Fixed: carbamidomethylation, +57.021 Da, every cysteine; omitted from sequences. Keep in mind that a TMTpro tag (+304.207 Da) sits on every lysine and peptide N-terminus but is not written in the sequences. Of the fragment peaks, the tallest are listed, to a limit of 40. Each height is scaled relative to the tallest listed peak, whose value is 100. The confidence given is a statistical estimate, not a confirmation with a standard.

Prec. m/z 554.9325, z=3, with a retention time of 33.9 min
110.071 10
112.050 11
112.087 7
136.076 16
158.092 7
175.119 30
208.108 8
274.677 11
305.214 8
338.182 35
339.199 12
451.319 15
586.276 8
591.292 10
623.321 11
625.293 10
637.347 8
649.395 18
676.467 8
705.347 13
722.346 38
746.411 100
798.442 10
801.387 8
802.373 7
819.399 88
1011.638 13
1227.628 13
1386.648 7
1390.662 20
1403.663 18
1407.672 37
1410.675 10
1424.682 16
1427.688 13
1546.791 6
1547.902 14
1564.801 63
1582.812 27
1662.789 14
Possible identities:
1. SRES[Phospho]PPGTEYR [0.99]
Modified residues: phosphorylation on S4
Chemical formula: C61[13C]7H109N18[15N]2O26P
Error: +1.3 ppm
Explained intensity: 54%
Bonds covered: 7 of 10
Taxon: Rattus norvegicus
Measured neutral mass: 1661.776 Da
Order not fixed by the main ion series: S1-R2, G7-E9
Identified fragments:
b4-98	746.411
y7	819.399
y6	722.346
y2	338.182
y1	175.119
a3	649.395
Y immonium	136.076
precursor	1662.789
b9-98	1227.628
b3(2+)	339.199
b2(2+)	274.677
y5	625.293
cleaved tag	305.214
y7-18	801.387
y1-17	158.092
y7-17	802.373
R-17 immonium	112.087

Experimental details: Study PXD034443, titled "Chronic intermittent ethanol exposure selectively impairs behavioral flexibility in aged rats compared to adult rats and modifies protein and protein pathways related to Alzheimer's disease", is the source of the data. Species of origin: Rattus norvegicus. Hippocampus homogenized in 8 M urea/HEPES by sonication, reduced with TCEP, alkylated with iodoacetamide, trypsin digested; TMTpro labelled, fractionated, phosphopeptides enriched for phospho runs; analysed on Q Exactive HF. Sample details: material: hippocampus; time: aged (70 weeks old at start); extract: phosphopeptide enrichment; tmt mix: ethanol gavage and water gavage rats; fraction: 11. Protease for the digest: trypsin. What were the spectra measured on? Q Exactive HF.